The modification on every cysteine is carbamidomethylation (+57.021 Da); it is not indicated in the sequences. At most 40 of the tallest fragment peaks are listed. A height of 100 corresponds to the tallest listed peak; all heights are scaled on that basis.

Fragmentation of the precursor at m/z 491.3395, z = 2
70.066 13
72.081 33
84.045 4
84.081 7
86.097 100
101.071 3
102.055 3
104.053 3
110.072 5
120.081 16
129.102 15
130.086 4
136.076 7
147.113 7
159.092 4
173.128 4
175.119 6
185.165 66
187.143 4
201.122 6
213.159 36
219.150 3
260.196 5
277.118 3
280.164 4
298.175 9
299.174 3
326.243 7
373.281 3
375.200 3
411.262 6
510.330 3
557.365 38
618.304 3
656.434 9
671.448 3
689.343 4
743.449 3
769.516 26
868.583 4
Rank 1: IVLVPSLLK (prob. 99%)
Monoisotopic mass: 980.6634 Da
Precursor error: +1.1 ppm
Backbone bonds with an ion: 7 of 8
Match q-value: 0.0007
Protein: Ebony (100679908, A0A7M7GEG5)
Location: 263-271
Neutral mass: 980.664 Da
Annotated peaks: 70.066 (imm P), 72.081 (imm V), 84.081 (imm K-17), 86.097 (imm L/I), 129.102 (y1-18), 130.086 (y1-17), 147.113 (y1), 173.128 (internal SL-28), 185.165 (a2), 201.122 (internal SL), 213.159 (b2), 260.196 (y2), 280.164 (internal PSL-18), 298.175 (internal PSL), 326.243 (b3), 373.281 (y3), 411.262 (internal PSLL), 557.365 (y5), 656.434 (y6), 769.516 (y7), 868.583 (y8)

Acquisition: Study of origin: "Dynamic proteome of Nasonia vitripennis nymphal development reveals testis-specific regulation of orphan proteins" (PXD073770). The sample was taken from Nasonia vitripennis. The peptides result from digestion with trypsin. Tandem mass spectra were obtained on Q Exactive HF.